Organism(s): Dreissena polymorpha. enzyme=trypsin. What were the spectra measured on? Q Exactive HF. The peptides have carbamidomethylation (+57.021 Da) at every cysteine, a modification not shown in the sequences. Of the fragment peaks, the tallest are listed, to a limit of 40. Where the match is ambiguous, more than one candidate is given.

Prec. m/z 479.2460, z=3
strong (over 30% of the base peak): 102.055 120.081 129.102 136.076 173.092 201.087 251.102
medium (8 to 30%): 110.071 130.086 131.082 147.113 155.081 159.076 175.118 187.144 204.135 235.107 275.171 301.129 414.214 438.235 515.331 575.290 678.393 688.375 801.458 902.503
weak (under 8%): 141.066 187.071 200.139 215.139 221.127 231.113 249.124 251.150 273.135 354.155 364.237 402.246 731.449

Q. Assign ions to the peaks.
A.
| m/z | ion |
|---|---|
| 147.113 | y1 |
| 204.135 | y2 |
| 275.171 | y3 |
| 438.235 | y4 |
| 575.290 | y5 |
| 688.375 | y6 |
| 801.458 | y7 |
| 902.503 | y8 |
| 201.087 | b2 |
| 129.102 | y1-H2O |
| 130.086 | y1-NH3 |
| 173.092 | a2 |
| 159.076 | AD-CO internal |
| 187.071 | AD internal |
| 187.144 | TL-CO internal |
| 215.139 | TL internal |
| 221.127 | FT-CO internal |
| 231.113 | FT-H2O internal |
| 235.107 | YA internal |
| 249.124 | FT internal |
| 251.150 | IH internal |
| 273.135 | HY-CO internal |
| 301.129 | HY internal |
| 364.237 | LIH internal |
| 414.214 | IHY internal |
| 102.055 | E immonium |
| 110.071 | H immonium |
| 120.081 | F immonium |
| 136.076 | Y immonium |

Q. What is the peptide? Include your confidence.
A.
#1 AEADFTLIHYAGK - 99%

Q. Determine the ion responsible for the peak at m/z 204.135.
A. Assignment for m/z 204.135: y2, i.e. the last 2 residues (GK), charge 1+.

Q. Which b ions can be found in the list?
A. b2.